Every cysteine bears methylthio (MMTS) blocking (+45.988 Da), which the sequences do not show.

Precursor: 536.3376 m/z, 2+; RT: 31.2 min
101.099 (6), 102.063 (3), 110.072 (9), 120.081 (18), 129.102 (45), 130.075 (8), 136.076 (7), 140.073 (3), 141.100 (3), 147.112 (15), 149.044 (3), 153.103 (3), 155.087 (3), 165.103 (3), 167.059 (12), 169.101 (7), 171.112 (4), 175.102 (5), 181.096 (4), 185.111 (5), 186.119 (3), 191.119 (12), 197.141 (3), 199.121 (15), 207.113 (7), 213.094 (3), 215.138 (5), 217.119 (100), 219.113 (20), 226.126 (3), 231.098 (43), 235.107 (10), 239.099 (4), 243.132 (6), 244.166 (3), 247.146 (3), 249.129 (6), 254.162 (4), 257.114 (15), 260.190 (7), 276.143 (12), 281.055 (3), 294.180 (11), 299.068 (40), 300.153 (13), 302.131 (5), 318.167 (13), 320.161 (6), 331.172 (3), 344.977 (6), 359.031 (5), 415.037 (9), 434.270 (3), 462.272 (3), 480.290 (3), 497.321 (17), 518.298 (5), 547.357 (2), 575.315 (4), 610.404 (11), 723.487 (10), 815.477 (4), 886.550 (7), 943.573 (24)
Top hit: KGYLLPRPK (prob. 99%)
Mods: none
Molecular formula: C51H86N14O11
Matched intensity: 22%
Cleavages seen: 7 of 8
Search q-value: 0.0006
Neutral mass: 1070.661 Da
Matched peaks: [(129.10, "y1-H2O"), (136.08, "Imm-Y"), (147.11, "y1"), (244.17, "y2"), (331.17, "b3-H2O"), (462.27, "b4"), (480.29, "y4-NH3"), (497.32, "y4"), (610.40, "y5"), (723.49, "y6"), (886.55, "y7"), (943.57, "y8")]

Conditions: Source species: Solanum tuberosum. Conditions of this sample: material: tuber tissue. The digesting enzyme was trypsin. Acquired on Q Exactive.